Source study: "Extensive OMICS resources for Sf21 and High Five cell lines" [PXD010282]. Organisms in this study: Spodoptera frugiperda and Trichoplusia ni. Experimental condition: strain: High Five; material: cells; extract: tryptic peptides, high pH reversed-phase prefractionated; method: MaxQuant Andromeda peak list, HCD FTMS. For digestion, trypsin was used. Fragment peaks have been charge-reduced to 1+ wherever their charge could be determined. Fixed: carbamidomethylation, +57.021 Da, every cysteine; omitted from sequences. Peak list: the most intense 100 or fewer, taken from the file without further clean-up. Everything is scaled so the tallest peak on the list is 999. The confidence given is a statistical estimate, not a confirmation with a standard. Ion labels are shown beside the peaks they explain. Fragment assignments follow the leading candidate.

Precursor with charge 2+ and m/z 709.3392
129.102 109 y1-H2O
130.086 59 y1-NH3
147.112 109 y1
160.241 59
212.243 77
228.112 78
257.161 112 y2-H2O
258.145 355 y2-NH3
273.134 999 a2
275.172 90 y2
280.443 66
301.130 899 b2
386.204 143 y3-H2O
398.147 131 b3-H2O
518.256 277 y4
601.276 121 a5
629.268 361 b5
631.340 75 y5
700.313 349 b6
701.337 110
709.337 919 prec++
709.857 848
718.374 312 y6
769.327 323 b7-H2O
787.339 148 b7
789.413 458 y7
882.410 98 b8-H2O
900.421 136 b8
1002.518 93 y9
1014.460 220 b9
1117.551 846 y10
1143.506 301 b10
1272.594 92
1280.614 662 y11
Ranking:
1. HYDNVASINEQK: 0.99
Elemental formula: C60H92N18O22
Cleavages seen: 10 of 11
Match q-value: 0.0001
From protein: non-specific serine/threonine protein kinase (LOC113507599, A0A7E5WZD4)
Species: Trichoplusia ni
Neutral mass: 1416.664 Da
Order not fixed by the main ion series: N4-V5